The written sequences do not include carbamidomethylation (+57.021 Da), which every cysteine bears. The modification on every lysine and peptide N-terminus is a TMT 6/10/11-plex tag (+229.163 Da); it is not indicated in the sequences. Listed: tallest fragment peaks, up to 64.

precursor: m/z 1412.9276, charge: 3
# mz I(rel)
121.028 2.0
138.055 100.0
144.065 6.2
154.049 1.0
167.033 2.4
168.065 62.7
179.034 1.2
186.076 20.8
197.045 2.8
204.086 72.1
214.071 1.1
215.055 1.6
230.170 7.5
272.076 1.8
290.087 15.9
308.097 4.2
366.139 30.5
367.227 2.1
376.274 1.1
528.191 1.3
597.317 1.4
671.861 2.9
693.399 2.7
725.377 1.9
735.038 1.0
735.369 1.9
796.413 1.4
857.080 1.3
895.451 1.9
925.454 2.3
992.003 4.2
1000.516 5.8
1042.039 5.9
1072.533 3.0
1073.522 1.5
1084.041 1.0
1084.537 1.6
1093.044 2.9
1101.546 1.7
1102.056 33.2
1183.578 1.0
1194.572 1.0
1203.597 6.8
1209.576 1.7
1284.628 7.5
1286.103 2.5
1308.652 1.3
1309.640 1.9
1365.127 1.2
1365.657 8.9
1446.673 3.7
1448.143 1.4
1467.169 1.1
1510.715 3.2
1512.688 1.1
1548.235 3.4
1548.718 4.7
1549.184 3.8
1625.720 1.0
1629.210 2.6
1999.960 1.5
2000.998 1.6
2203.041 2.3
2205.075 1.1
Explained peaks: y1 at 376.274 | b1 at 367.227 | b3 at 597.317 | b4 at 725.377 | b5 at 796.413 | b6 at 925.454 | b7 at 1072.533 | b8 at 1209.576 | b9 at 1308.652 | b11 at 1510.715 | HexNAc fragment at 138.055 | HexNAc fragment at 144.065 | HexNAc-2H2O at 168.065 | HexNAc-H2O at 186.076 | HexNAc at 204.086 | NeuGc-H2O at 290.087 | NeuGc at 308.097 | HexHexNAc at 366.139 | Hex2HexNAc at 528.191 | Y1+++ at 735.038 | Y0++ at 1000.516 | Y1++ at 1102.056 | Y2++ at 1203.597 | Y3++ at 1284.628 | Y4++ at 1365.657 | Y5++ at 1446.673 | whole tag at 230.170 | Y1+++ iso1 at 735.369
Rank 1: HTEQAEFHVSDN(+2236.76)K
Certainty: 0.90
Modified residues: an N-glycan of composition HexNAc4Hex5NeuGc2 on N12
Molecular formula: C165[13C]8H272N28[15N]2O91
Calculated mass: 4235.7788 Da
Backbone bonds with an ion: 10 of 12
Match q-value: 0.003

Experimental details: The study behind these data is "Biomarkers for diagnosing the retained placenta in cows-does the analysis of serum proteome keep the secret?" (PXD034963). This sample is of Bos taurus origin. Recorded for this sample: material: serum; time: 12-24 h after calving; mixed groups: retained placenta and physiologic puerperium samples plus pooled internal standard. The peptides result from digestion with trypsin. Recorded on Q Exactive.